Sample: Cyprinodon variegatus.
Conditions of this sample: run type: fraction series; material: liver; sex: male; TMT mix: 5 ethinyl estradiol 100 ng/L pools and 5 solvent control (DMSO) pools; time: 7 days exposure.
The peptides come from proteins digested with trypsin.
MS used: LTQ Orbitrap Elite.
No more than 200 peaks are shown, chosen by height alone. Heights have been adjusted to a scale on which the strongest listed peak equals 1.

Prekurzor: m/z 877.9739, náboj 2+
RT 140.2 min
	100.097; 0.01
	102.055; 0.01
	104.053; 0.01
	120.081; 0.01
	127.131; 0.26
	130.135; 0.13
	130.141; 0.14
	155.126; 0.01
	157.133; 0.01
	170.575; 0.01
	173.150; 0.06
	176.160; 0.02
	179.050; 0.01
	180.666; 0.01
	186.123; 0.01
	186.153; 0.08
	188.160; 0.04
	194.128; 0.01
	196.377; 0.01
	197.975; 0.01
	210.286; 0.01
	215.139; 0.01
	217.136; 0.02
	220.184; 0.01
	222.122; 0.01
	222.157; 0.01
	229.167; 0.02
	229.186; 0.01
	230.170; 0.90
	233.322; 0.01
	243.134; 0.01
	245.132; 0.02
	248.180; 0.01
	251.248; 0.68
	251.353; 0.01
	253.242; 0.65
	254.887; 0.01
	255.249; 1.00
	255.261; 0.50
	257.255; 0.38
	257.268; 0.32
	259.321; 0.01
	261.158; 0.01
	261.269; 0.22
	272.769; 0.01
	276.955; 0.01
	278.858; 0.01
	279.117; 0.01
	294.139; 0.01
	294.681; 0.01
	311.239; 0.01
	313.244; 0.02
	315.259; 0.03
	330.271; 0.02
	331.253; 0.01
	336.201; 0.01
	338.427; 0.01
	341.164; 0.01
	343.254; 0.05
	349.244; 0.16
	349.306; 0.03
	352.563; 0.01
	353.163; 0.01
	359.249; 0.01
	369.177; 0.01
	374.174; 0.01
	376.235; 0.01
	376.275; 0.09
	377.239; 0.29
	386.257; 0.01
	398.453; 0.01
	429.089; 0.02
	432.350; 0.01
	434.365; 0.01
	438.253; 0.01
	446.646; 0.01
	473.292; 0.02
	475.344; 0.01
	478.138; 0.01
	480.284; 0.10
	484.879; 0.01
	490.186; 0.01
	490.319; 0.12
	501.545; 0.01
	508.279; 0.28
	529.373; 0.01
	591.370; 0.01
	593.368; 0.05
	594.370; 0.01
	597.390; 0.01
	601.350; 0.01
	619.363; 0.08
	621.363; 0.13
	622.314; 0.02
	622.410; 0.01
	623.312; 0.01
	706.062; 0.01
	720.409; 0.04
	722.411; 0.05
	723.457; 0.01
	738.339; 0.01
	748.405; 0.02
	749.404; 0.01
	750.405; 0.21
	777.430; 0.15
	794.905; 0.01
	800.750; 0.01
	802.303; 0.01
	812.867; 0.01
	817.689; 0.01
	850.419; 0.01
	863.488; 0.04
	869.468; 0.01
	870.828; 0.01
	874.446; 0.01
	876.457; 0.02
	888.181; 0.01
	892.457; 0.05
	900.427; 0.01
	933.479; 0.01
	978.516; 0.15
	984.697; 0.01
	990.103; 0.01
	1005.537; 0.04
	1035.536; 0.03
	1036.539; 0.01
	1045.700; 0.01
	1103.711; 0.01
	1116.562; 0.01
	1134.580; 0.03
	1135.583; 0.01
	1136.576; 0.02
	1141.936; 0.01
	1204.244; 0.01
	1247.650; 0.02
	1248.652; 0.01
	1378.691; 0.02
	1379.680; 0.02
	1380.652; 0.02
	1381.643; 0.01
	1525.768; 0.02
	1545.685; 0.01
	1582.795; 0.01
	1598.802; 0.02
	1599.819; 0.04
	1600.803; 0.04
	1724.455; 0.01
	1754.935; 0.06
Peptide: [TMT6plex]-FMLELDGTENK[TMT6plex]
Est. probability: 0.99
Modifications: a TMT 6/10/11-plex tag on the N-terminus and a TMT 6/10/11-plex tag on K11 | Cleavages seen: 10 of 10 | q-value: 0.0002 | Taxon: Cyprinodon variegatus | Precursor neutral mass: 1753.933 Da | Order not fixed by the main ion series: none
Peak assignments: 102.06 is imm. E, 104.05 is imm. M, 120.08 is imm. F, 127.13 is reporter, 130.14 is reporter, 130.14 is reporter, 230.17 is intact tag, 349.24 is a1, 359.25 is y1-NH3, 374.17 is int MLE, 376.28 is y1, 377.24 is b1, 473.29 is y2-NH3, 480.28 is a2, 490.32 is y2, 508.28 is b2, 593.37 is a3, 594.37 is a3 isotope, 601.35 is y3-H2O, 619.36 is y3, 621.36 is b3, 720.41 is y4, 722.41 is a4, 750.41 is b4, 777.43 is y5, 863.49 is b5, 869.47 is precursor-NH3++, 874.45 is y6-H2O, 892.46 is y6, 978.52 is b6, 1005.54 is y7, 1035.54 is b7, 1036.54 is b7 isotope, 1116.56 is y8-H2O, 1134.58 is y8, 1135.58 is y8 isotope, 1136.58 is b8, 1379.68 is b10, 1754.94 is precursor